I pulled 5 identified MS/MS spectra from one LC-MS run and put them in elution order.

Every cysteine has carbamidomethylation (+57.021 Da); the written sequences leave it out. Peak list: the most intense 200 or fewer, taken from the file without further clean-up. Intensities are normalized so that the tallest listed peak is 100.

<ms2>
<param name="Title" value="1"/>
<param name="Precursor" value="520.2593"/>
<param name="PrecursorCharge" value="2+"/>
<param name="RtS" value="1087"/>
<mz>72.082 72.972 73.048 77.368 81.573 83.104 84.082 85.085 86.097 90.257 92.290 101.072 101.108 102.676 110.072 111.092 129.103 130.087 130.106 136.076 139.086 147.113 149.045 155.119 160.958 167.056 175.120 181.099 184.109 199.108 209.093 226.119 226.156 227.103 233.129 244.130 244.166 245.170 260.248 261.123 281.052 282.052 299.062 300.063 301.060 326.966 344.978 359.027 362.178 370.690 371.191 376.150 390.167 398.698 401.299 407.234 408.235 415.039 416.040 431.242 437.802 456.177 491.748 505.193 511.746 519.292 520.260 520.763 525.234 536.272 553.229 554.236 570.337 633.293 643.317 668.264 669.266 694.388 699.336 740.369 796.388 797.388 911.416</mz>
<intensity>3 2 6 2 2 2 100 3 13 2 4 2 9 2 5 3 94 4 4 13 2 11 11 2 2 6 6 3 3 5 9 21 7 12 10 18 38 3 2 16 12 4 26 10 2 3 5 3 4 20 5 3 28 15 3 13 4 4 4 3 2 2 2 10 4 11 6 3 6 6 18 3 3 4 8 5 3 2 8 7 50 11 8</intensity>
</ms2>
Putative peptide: KDPYEYPK [0.99]
Mods: none
Theoretical neutral mass: 1038.5022 Da
Backbone bonds with an ion: 7 of 7
From protein: N-acetyltransferase domain-containing protein (FUG_LOCUS34986, A0A2H3FF89)
Explained peaks: 84.082 immonium K-NH3; 85.085 immonium K-NH3 M+1; 101.108 a(1)+; 129.103 y(1)-H2O+; 130.087 y(1)-NH3+; 130.106 y(1)-H2O+ M+1; 136.076 immonium Y; 147.113 y(1)+; 226.119 b(2)-H2O+; 226.156 y(2)-H2O+; 227.103 b(2)-NH3+; 244.130 b(2)+; 244.166 y(2)+; 245.170 y(2)+ M+1; 376.150 DPY internal; 390.167 b(6)-NH3++; 398.698 y(6)++; 407.234 y(3)+; 408.235 y(3)+ M+1; 456.177 YEY internal; 505.193 DPYE internal; 511.746 prec-NH3++; 520.260 prec++; 520.763 prec++ M+1; 536.272 y(4)+; 553.229 PYEY internal; 554.236 PYEY internal M+1; 633.293 b(5)+; 699.336 y(5)+; 796.388 y(6)+; 797.388 y(6)+ M+1; 911.416 y(7)+

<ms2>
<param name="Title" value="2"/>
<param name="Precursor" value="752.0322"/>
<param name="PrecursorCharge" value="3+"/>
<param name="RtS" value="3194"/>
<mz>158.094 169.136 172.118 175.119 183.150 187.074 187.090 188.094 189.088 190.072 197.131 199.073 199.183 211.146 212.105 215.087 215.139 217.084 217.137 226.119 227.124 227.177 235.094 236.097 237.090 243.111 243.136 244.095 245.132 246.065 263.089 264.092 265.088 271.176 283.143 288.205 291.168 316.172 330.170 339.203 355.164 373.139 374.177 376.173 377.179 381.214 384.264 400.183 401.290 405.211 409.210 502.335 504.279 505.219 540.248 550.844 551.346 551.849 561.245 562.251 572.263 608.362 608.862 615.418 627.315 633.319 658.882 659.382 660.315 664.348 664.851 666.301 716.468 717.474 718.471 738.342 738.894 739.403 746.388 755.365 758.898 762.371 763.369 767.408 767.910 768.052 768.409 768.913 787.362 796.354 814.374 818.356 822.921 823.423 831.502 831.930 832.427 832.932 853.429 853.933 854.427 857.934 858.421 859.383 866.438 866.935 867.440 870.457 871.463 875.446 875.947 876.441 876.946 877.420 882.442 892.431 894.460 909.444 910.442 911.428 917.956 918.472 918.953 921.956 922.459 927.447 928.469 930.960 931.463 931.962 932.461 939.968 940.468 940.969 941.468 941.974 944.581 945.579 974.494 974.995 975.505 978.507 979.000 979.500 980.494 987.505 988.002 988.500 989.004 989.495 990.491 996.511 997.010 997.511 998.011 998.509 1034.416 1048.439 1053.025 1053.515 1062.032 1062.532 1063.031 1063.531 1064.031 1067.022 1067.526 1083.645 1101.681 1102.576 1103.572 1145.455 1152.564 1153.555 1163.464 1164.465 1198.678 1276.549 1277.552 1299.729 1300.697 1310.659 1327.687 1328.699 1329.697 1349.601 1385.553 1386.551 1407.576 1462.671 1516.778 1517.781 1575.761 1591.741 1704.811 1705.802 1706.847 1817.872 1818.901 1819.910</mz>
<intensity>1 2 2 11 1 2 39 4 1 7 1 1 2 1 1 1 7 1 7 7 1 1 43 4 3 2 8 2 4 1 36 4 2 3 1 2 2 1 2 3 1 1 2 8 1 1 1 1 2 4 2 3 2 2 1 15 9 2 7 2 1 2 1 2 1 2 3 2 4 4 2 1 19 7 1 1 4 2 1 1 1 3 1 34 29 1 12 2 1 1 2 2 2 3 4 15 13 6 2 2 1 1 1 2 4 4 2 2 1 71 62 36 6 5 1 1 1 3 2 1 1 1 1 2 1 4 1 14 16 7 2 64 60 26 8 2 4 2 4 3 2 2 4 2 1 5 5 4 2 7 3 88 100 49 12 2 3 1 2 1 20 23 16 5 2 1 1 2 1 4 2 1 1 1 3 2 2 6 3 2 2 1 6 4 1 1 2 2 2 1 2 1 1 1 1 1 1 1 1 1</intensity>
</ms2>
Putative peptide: MMLESEGCTDRLDTLTLLR [0.99]
Mods: only the fixed ones
Theoretical neutral mass: 2253.0803 Da
Backbone bonds with an ion: 18 of 18
From protein: CRAL-TRIO domain-containing protein (FUG_LOCUS296808, A0A2H3H1N8)
Explained peaks: 158.094 y(1)-NH3+; 175.119 y(1)+; 189.088 ES-CO internal; 197.131 TL-H2O internal; 199.073 ES-H2O internal; 199.183 LL-CO internal; 215.139 TL internal; 217.084 ES internal; 217.137 ML-CO internal; 227.177 LL internal; 235.094 a(2)+; 236.097 a(2)+ M+1; 243.136 LE internal; 245.132 ML internal; 263.089 b(2)+; 264.092 b(2)+ M+1; 271.176 y(2)-NH3+; 288.205 y(2)+; 330.170 LES internal; 374.177 MLE internal; 376.173 b(3)+; 377.179 b(3)+ M+1; 384.264 y(3)-NH3+; 401.290 y(3)+; 502.335 y(4)+; 505.219 b(4)+; 550.844 y(9)++; 551.346 y(9)++ M+1; 551.849 y(9)++ M+2; 608.362 y(10)++; 608.862 y(10)++ M+1; 615.418 y(5)+; 658.882 y(11)++; 659.382 y(11)++ M+1; 716.468 y(6)+; 717.474 y(6)+ M+1; 718.471 y(6)+ M+2; 738.894 y(12)++; 758.898 y(13)-NH3++; 767.408 y(13)++; 767.910 y(13)++ M+1; 768.409 y(13)++ M+2; 768.913 y(13)++ M+3; 822.921 y(14)-H2O++; 823.423 y(14)-NH3++; 831.502 y(7)+; 831.930 y(14)++; 832.427 y(14)++ M+1; 832.932 y(14)++ M+2; 866.438 y(15)-H2O++; 866.935 y(15)-H2O++ M+1; 867.440 y(15)-H2O++ M+2; 875.446 y(15)++; 875.947 y(15)++ M+1; 876.441 y(15)++ M+2; 876.946 y(15)++ M+3; 930.960 y(16)-H2O++; 931.463 y(16)-H2O++ M+1; 931.962 y(16)-H2O++ M+2; 932.461 y(16)-H2O++ M+3; 939.968 y(16)++; 940.468 y(16)++ M+1; 940.969 y(16)++ M+2; 941.468 y(16)++ M+3; 944.581 y(8)+; 945.579 y(8)+ M+1; 987.505 y(17)-H2O++; 988.002 y(17)-H2O++ M+1; 988.500 y(17)-H2O++ M+2; 989.004 y(17)-H2O++ M+3; 996.511 y(17)++; 997.010 y(17)++ M+1; 997.511 y(17)++ M+2; 998.011 y(17)++ M+3; 1053.025 y(18)-H2O++; 1062.032 y(18)++; 1062.532 y(18)++ M+1; 1063.031 y(18)++ M+2; 1063.531 y(18)++ M+3; 1198.678 y(10)-NH3+; 1299.729 y(11)-NH3+; 1516.778 y(13)-NH3+; 1517.781 y(13)-NH3+ M+1

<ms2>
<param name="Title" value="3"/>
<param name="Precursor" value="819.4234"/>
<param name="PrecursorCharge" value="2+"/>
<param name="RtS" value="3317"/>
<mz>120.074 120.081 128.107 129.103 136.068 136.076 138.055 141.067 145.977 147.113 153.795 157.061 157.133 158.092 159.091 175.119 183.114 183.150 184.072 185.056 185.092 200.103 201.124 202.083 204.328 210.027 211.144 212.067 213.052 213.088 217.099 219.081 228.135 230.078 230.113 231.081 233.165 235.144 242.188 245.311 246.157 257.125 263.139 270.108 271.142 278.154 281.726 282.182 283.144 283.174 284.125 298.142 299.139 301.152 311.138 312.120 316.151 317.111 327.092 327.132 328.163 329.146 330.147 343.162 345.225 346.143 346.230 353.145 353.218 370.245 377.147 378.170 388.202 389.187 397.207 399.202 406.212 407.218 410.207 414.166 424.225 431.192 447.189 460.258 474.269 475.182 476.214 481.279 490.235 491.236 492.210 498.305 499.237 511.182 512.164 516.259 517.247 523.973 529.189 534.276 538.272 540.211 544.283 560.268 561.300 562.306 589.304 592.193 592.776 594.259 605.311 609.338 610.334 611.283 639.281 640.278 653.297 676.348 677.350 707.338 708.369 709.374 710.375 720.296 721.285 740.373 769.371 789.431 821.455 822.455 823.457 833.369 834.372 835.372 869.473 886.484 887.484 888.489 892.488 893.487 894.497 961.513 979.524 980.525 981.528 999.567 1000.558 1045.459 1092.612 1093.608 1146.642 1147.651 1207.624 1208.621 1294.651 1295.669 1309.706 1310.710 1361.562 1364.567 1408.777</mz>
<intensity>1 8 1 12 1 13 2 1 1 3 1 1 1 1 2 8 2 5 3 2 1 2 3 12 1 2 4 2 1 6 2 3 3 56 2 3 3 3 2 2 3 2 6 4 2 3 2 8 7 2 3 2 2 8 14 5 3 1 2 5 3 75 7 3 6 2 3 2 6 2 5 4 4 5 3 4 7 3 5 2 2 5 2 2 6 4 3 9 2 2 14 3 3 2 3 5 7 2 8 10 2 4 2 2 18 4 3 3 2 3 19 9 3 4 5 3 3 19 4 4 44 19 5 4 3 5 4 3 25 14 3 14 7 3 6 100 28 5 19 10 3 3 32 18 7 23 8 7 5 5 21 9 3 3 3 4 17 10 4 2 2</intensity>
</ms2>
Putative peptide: NDVYFLPIAAQQMK [0.99]
Mods: none
Theoretical neutral mass: 1636.8283 Da
Backbone bonds with an ion: 12 of 13
From protein: Elongation factor 1-alpha (FUG_LOCUS521, A0A2H3FNX4)
Explained peaks: 120.081 immonium F; 129.103 y(1)-H2O+; 136.076 immonium Y; 147.113 y(1)+; 183.150 LP-CO internal; 200.103 AQ internal; 202.083 a(2)+; 211.144 LP internal; 212.067 b(2)-H2O+; 213.052 b(2)-NH3+; 230.078 b(2)+; 231.081 b(2)+ M+1; 235.144 VY-CO internal; 257.125 QQ internal; 263.139 VY internal; 271.142 AAQ internal; 278.154 y(2)+; 282.182 PIA internal; 301.152 a(3)+; 311.138 b(3)-H2O+; 312.120 b(3)-NH3+; 328.163 AQQ internal; 329.146 b(3)+; 330.147 b(3)+ M+1; 353.218 PIAA internal; 378.170 DVY internal; 388.202 y(3)-H2O+; 389.187 y(3)-NH3+; 399.202 AAQQ internal; 406.212 y(3)+; 407.218 y(3)+ M+1; 410.207 VYF internal; 424.225 YFL internal; 475.182 b(4)-NH3+; 481.279 PIAAQ internal; 492.210 b(4)+; 516.259 y(4)-H2O+; 517.247 y(4)-NH3+; 534.276 y(4)+; 605.311 y(5)+; 609.338 PIAAQQ internal; 611.283 a(5)+; 639.281 b(5)+; 640.278 b(5)+ M+1; 676.348 y(6)+; 677.350 y(6)+ M+1; 789.431 y(7)+; 886.484 y(8)+; 887.484 y(8)+ M+1; 888.489 y(8)+ M+2; 999.567 y(9)+; 1146.642 y(10)+; 1147.651 y(10)+ M+1; 1309.706 y(11)+; 1310.710 y(11)+ M+1; 1408.777 y(12)+

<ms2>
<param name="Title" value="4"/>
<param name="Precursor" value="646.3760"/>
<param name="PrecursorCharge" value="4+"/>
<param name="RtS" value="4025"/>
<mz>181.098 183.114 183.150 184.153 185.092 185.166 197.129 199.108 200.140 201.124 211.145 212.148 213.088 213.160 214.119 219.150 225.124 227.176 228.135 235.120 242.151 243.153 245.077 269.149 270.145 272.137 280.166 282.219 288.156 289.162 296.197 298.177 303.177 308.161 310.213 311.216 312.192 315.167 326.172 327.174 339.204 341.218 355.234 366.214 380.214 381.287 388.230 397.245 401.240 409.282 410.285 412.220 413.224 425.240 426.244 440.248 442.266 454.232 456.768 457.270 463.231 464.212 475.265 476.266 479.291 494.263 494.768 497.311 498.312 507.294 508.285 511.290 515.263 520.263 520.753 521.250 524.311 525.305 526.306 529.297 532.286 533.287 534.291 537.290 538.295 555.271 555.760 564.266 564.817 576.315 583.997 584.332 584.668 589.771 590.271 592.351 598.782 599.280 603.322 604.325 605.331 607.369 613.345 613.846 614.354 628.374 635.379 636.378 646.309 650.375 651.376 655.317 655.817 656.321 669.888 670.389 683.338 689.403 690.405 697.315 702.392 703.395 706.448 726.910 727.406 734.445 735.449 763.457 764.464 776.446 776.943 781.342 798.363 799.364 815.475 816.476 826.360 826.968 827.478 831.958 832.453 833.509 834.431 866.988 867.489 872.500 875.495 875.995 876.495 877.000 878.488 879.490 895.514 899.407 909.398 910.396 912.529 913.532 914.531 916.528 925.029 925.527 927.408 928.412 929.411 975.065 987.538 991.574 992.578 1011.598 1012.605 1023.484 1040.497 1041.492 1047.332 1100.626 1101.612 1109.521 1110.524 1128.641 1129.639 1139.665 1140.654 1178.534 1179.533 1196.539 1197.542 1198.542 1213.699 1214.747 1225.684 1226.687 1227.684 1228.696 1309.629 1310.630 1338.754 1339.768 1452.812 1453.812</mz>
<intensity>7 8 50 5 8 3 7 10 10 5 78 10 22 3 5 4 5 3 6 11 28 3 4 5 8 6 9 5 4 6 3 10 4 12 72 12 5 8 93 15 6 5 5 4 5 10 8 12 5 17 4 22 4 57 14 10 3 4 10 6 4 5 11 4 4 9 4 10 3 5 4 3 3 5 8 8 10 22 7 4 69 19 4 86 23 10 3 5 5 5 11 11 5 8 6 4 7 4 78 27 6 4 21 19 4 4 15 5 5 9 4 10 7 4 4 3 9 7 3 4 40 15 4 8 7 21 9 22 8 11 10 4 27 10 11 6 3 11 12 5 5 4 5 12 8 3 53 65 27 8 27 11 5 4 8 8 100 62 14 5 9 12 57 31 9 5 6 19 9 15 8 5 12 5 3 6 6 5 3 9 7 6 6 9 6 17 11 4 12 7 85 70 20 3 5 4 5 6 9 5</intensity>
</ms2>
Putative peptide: DPLVPLVVPTVNLPHLDLIPHQR [0.99]
Mods: none
Theoretical neutral mass: 2581.4744 Da
Backbone bonds with an ion: 18 of 22
Explained peaks: 185.092 a(2)+; 213.088 b(2)+; 269.149 y(4)++; 296.197 VVP internal; 298.177 a(3)+; 303.177 y(2)+; 308.161 b(3)-H2O+; 310.213 PLV internal; 311.216 PLV internal M+1; 315.167 TVN internal; 326.172 b(3)+; 327.174 b(3)+ M+1; 397.245 a(4)+; 409.282 VPLV internal; 410.285 VPLV internal M+1; 412.220 PTVN internal; 413.224 PTVN internal M+1; 425.240 b(4)+; 426.244 b(4)+ M+1; 463.231 PHLD internal; 476.266 IPHQ internal; 520.263 y(4)-NH3+; 525.305 PTVNL internal; 526.306 PTVNL internal M+1; 537.290 y(4)+; 538.295 y(4)+ M+1; 564.817 y(9)++; 576.315 PHLDL internal; 583.997 y(15)+++; 584.332 y(15)+++ M+1; 584.668 y(15)+++ M+2; 613.345 y(10)++; 613.846 y(10)++ M+1; 614.354 y(10)++ M+2; 635.379 b(6)+; 636.378 b(6)+ M+1; 650.375 y(5)+; 651.376 y(5)+ M+1; 669.888 y(11)++; 670.389 y(11)++ M+1; 689.403 PHLDLI internal; 690.405 PHLDLI internal M+1; 706.448 a(7)+; 726.910 y(12)++; 727.406 y(12)++ M+1; 734.445 b(7)+; 735.449 b(7)+ M+1; 763.457 y(6)+; 764.464 y(6)+ M+1; 776.446 y(13)++; 776.943 y(13)++ M+1; 826.968 y(14)++; 833.509 b(8)+; 866.988 y(15)-NH3++; 867.489 y(15)-NH3++ M+1; 875.495 y(15)++; 875.995 y(15)++ M+1; 876.495 y(15)++ M+2; 877.000 y(15)++ M+3; 878.488 y(7)+; 879.490 y(7)+ M+1; 925.029 y(16)++; 925.527 y(16)++ M+1; 991.574 y(8)+; 992.578 y(8)+ M+1; 1128.641 y(9)+; 1129.639 y(9)+ M+1; 1140.654 b(21)++; 1225.684 y(10)+; 1226.687 y(10)+ M+1; 1227.684 y(10)+ M+2; 1228.696 y(10)+ M+3; 1452.812 y(12)+; 1453.812 y(12)+ M+1

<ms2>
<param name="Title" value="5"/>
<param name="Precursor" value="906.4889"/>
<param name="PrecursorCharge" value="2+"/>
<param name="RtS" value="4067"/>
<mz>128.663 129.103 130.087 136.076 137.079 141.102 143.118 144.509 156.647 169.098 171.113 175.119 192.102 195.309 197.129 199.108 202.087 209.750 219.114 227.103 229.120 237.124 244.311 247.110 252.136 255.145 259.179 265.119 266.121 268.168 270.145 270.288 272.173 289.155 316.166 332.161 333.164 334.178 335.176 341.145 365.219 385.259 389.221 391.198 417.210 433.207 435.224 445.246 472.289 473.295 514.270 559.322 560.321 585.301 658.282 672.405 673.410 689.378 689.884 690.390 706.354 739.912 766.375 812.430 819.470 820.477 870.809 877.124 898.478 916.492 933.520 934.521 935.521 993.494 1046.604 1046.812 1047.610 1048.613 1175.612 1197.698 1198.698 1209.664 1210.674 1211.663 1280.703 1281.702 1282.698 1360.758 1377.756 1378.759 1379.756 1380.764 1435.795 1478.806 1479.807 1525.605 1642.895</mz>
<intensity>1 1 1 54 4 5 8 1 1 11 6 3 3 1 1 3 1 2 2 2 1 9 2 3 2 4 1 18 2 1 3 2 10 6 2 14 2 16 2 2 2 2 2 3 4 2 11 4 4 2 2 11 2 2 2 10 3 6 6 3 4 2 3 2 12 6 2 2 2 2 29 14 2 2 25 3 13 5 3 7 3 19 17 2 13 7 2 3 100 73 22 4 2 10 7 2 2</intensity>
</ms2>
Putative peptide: GLYTPAYINFLSSLPR [0.99]
Mods: none
Theoretical neutral mass: 1810.9618 Da
Backbone bonds with an ion: 14 of 15
From protein: Protein sly1 (FUG_LOCUS34942, A0A2H3G2W3)
Explained peaks: 136.076 immonium Y; 137.079 immonium Y M+1; 141.102 PA-CO internal; 143.118 a(2)+; 169.098 PA internal; 171.113 b(2)+; 175.119 y(1)+; 199.108 TP internal; 237.124 YT-CO internal; 247.110 YT-H2O internal; 252.136 TPA-H2O internal; 255.145 y(2)-NH3+; 265.119 YT internal; 266.121 YT internal M+1; 270.145 TPA internal; 272.173 y(2)+; 316.166 b(3)-H2O+; 332.161 PAY internal; 333.164 PAY internal M+1; 334.178 b(3)+; 385.259 y(3)+; 391.198 YIN internal; 417.210 b(4)-H2O+; 433.207 YTPA internal; 435.224 b(4)+; 445.246 PAYI internal; 472.289 y(4)+; 473.295 y(4)+ M+1; 514.270 b(5)-H2O+; 559.322 y(5)+; 560.321 y(5)+ M+1; 585.301 b(6)-H2O+; 672.405 y(6)+; 673.410 y(6)+ M+1; 689.378 y(12)++; 689.884 y(12)++ M+1; 690.390 y(12)++ M+2; 706.354 PAYINF internal; 739.912 y(13)++; 766.375 b(7)+; 812.430 y(14)-H2O++; 819.470 y(7)+; 820.477 y(7)+ M+1; 916.492 y(8)-NH3+; 933.520 y(8)+; 934.521 y(8)+ M+1; 935.521 y(8)+ M+2; 993.494 b(9)+; 1046.604 y(9)+; 1047.610 y(9)+ M+1; 1048.613 y(9)+ M+2; 1209.664 y(10)+; 1210.674 y(10)+ M+1; 1280.703 y(11)+; 1281.702 y(11)+ M+1; 1282.698 y(11)+ M+2; 1377.756 y(12)+; 1378.759 y(12)+ M+1; 1379.756 y(12)+ M+2; 1380.764 y(12)+ M+3; 1478.806 y(13)+; 1479.807 y(13)+ M+1

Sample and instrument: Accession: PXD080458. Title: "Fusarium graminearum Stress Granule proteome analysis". Organism: Fusarium graminearum. Sample conditions: extract: stress granule-enriched fraction. Digested with trypsin. MS instrument: Q Exactive.